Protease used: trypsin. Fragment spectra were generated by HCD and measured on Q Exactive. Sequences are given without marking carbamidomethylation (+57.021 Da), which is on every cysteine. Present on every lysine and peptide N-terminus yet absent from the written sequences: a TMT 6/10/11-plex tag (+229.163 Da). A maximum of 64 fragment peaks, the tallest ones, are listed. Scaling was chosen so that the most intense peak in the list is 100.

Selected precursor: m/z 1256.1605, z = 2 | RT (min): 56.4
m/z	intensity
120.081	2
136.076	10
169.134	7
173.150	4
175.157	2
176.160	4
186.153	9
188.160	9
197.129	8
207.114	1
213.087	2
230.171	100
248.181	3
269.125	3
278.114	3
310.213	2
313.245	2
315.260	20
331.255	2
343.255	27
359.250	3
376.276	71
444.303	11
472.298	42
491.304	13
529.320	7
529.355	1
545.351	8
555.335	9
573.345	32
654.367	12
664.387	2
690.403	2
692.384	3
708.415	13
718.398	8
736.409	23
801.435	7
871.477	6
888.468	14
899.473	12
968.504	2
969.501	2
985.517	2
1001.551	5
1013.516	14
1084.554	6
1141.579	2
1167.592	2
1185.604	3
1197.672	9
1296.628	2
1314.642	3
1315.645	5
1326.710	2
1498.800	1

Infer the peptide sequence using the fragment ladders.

Charge 2+ and m/z 1256.1605 put the neutral mass of the precursor at 2510.306 Da.

Stepping through the y ions from the C-terminus, beginning from water plus a proton (19.018):
y1 376.276: +357.258 = K(+229.16)
y2 491.304: +115.028 = D
y3 654.367: +163.063 = Y
y4 801.435: +147.068 = F
y5 888.468: +87.033 = S
y6 1001.551: +113.083 = L/I
y8 1197.672: +196.121 = a gap (could be P + V, in either order)
y9 1326.710: +129.038 = E
y11 1498.800: +172.090 = a gap (could be A + T, in either order)
The last y ion falls 1012.51 short of MH+, which corresponds to an open gap

b series | from N-terminus | start H+ (1.007):
b1 343.255: +342.248 = L/I with the terminal +229.16
b2 472.298: +129.043 = E
b3 573.345: +101.047 = T
b4 736.409: +163.064 = Y
b5 899.473: +163.064 = Y
b6 1013.516: +114.043 = N
b7 1084.554: +71.038 = A
b8 1185.604: +101.050 = T
b9 1314.642: +129.038 = E

Reading, N- to C-terminus: LETYYNATE[196.121 Da]LSFYDK (unresolved stretches are given as masses). I and L are not distinguished.

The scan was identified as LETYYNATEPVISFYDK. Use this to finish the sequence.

PV weighs 196.121, for the gap of 196.121.
The peptide's calculated mass is 2510.299 Da.

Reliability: 99%
Ion assignments: 120.081 immonium F; 136.076 immonium Y; 169.134 internal-PV-CO; 197.129 internal-PV; 230.171 cleaved tag; 278.114 internal-YN; 310.213 internal-PVI; 315.260 a1; 343.255 b1; 359.250 y1-NH3; 376.276 y1; 444.303 a2; 472.298 b2; 491.304 y2; 545.351 a3; 555.335 b3-H2O; 573.345 b3; 654.367 y3; 708.415 a4; 718.398 b4-H2O; 736.409 b4; 801.435 y4; 871.477 a5; 888.468 y5; 899.473 b5; 985.517 a6; 1001.551 y6; 1013.516 b6; 1084.554 b7; 1167.592 b8-H2O; 1185.604 b8; 1197.672 y8; 1296.628 b9-H2O; 1314.642 b9; 1315.645 b9 M+1; 1326.710 y9; 1498.800 y11